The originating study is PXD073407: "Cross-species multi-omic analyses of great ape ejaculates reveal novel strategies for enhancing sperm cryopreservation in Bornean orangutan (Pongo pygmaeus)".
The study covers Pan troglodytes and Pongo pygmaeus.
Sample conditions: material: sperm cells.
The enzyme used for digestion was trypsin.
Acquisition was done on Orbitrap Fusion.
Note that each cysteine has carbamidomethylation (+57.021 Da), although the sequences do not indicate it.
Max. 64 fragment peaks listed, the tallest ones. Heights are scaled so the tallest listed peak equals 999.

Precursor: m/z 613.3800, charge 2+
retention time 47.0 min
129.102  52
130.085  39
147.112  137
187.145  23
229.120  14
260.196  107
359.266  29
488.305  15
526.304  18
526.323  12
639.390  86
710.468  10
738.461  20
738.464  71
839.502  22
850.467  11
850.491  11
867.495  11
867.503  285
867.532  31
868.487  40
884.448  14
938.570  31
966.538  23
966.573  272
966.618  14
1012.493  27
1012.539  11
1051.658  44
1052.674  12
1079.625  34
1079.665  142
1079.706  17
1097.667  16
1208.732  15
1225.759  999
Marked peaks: y1-H2O (129.102), y1-NH3 (130.085), y1 (147.112), y2 (260.196), y3 (359.266), y4 (488.305), b4 (526.304), y9-H2O++ (526.323), b5 (639.390), a6 (710.468), b6 (738.461), a7 (839.502), b7-NH3 (850.467), b7 (867.503), y8-H2O (938.570), b8 (966.573), y9-H2O (1051.658), b9 (1079.665), precursor (1225.759)
Match: RLQQLVEVLK, probability 99%
Modifications: none; Formula: C55H100N16O15; Cleavages seen: 6 of 9; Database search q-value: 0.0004; Measured neutral mass: 1224.745 Da; Order taken from the database: R1-Q4